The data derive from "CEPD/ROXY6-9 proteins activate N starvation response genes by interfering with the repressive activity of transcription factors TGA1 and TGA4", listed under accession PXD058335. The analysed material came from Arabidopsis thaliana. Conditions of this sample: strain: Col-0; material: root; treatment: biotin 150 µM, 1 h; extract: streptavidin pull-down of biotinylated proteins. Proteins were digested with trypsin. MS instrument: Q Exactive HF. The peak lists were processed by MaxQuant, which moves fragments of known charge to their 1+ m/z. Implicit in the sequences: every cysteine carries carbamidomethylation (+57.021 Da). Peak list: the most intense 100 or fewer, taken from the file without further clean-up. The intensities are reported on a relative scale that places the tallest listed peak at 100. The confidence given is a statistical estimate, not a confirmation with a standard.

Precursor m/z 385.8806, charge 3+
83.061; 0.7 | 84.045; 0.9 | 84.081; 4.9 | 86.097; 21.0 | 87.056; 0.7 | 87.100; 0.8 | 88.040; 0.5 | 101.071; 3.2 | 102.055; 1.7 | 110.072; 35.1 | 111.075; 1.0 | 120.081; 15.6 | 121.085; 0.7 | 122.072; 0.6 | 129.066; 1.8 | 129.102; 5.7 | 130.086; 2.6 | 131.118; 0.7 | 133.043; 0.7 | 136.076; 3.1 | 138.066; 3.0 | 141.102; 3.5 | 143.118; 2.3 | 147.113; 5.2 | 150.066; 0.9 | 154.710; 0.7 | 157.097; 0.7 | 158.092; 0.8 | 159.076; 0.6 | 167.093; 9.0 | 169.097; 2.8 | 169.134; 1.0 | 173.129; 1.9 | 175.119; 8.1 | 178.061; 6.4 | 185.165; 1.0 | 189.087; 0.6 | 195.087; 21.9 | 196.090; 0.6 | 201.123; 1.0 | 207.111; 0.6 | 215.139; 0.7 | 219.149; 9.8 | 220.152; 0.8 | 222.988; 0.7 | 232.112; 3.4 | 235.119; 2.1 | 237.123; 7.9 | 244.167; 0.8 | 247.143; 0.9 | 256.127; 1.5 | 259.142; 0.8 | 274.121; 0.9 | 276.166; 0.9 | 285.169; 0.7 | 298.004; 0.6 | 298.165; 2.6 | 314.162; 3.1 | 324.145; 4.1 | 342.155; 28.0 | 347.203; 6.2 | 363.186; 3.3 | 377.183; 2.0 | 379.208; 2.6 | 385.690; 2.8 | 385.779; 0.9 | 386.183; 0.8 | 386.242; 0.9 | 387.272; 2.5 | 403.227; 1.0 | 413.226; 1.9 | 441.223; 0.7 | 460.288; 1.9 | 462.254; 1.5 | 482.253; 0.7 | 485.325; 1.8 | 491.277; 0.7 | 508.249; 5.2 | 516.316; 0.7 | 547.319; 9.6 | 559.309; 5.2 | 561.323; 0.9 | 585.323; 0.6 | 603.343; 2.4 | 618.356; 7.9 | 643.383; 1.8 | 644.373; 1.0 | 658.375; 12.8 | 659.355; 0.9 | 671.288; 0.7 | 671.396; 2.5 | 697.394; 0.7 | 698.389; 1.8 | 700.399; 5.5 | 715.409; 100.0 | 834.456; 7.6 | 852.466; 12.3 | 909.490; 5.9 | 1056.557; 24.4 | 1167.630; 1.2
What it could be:
1) VFGHPASIATR, near certain, 99%
Modifications: none
Elemental formula: C52H82N16O14
Monoisotopic mass: 1154.6196 Da
Precursor error: +0.3 ppm
Explained intensity: 72%
Bonds covered: 10 of 10
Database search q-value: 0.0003
Residues whose order the peaks leave open: none
Assigned peaks: y1 175.12, y2 276.17, y3 347.20, y4 460.29, y5 547.32, y6 618.36, y7 715.41, y8 852.47, y9 909.49, y10 1056.56, b2 247.14, b4 441.22, y1-17 158.09, y2-17 259.14, y7-18 697.39, y7-17 698.39, y8-18 834.46, b10-18^2 482.25, a2 219.15, a4 413.23, int(PA-28) 141.10, int(AS) 159.08, int(GH-28) 167.09, int(PA) 169.10, int(SI-28) 173.13, int(GH) 195.09, int(SI) 201.12, int(HP) 235.12, int(PAS) 256.13, int(FGH) 342.16, immonium L/I 86.10, immonium H 110.07, immonium F 120.08, immonium L/I+i 87.10, immonium H+i 111.08, immonium F+i 121.09, int(GH)+i 196.09, a2+i 220.15